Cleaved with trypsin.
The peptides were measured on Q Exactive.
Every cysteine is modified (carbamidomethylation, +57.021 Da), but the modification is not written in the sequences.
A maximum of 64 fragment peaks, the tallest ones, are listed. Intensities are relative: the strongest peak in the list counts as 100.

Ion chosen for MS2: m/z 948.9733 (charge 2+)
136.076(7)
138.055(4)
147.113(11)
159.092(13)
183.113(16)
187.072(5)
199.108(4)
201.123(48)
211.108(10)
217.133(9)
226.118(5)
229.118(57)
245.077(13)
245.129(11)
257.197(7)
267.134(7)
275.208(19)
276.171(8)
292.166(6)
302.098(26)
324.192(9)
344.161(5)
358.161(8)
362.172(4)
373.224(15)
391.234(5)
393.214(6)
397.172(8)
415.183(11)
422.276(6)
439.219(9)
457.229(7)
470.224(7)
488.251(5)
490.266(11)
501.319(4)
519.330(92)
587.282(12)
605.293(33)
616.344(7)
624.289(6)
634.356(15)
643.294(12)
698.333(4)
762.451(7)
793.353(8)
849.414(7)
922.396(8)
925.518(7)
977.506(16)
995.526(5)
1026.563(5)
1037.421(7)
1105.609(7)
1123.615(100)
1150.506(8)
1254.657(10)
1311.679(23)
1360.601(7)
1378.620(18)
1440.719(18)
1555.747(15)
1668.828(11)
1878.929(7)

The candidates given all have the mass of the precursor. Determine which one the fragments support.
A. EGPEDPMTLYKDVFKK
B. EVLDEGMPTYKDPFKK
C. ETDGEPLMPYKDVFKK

Option B, EVLDEGMPTYKDPFKK. Ion types: b and y; matched: 4 for A, 18 for B and 3 for C.

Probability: 0.99
Marked peaks: y9 at 1123.62 | y4 at 519.33 | b2 at 229.12 | a2 at 201.12 | internal-PTYKD at 605.29 | internal-DEG at 302.10 | y11 at 1311.68 | y2 at 275.21 | b12 at 1378.62 | y12 at 1440.72 | y5 at 634.36 | internal-PFK at 373.22 | y13 at 1555.75 | internal-DE at 245.08 | b6 at 643.29 | y14 at 1668.83 | internal-LDEG at 415.18 | internal-PTYK at 490.27 | internal-PF at 245.13 | y1 at 147.11 | y10 at 1254.66 | b2-H2O at 211.11 | b4-H2O at 439.22 | b3-H2O at 324.19 | internal-PF-CO at 217.13 | internal-FK at 276.17 | internal-LDE at 358.16 | y6 at 762.45 | y7 at 925.52 | b4 at 457.23 | b12-H2O at 1360.60 | Y immonium at 136.08 | y9-H2O at 1105.61 | y2-H2O at 257.20 | y5-H2O at 616.34 | y3 at 422.28 | internal-YK at 292.17 | internal-TYK at 393.21 | internal-PTY-H2O at 344.16 | internal-EG at 187.07 | internal-KDPF at 488.25 | y8 at 1026.56 | internal-PTY at 362.17 | y4-H2O at 501.32 | internal-PT at 199.11